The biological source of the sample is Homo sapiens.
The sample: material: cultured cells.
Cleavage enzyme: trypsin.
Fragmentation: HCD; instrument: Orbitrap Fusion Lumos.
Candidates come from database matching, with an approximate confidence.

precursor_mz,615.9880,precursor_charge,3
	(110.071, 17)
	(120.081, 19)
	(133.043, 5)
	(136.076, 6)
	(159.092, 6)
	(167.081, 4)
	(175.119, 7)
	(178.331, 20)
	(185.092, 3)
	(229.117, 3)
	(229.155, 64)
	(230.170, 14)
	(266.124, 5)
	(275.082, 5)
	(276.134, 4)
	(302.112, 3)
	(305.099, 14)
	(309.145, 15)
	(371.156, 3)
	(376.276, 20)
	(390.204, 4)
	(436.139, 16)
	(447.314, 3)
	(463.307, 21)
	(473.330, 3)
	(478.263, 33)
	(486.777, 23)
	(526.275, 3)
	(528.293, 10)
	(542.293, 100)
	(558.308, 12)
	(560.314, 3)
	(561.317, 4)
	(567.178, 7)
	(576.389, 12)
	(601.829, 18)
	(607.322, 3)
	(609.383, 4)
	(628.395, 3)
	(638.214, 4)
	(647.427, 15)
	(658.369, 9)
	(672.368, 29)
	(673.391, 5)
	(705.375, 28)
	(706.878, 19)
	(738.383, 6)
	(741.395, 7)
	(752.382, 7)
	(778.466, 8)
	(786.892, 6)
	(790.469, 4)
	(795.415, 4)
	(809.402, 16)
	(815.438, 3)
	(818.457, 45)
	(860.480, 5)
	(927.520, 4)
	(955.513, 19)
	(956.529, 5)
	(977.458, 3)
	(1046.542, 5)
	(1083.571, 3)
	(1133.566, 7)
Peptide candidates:
#1 (+229.16)-AQEFIHQFLC(+57.02)NPL 99%
Modifications: a TMT 6/10/11-plex tag on the N-terminus and carbamidomethylation on C10
Chemical formula: C82[13C]4H129N20[15N]O22S
Matched intensity: 56%
From protein: Type II inositol 1,4,5-trisphosphate 5-phosphatase (INPP5B, P32019)
Location: 981-993
Organism: Homo sapiens
Observed mass: 1844.942 Da
Order not shown by the fragments: A1-E3, F8-L9, P12-L13
Peak assignments:
- y2, 229.16
- b3, 558.31
- b4, 705.38
- b5, 818.46
- b6, 955.51
- b6²⁺, 478.26
- b7, 1083.57
- b7²⁺, 542.29
- b9²⁺, 672.37
- b10²⁺, 752.38
- b11²⁺, 809.40
- a5, 790.47
- a6, 927.52
- int HQ, 266.12
- int C(+57.02)N, 275.08
- int QF, 276.13
- int EFI, 390.20
- int FIHQ, 526.28
- immonium H, 110.07
- immonium F, 120.08
- immonium C(cam), 133.04
- cleaved tag, 230.17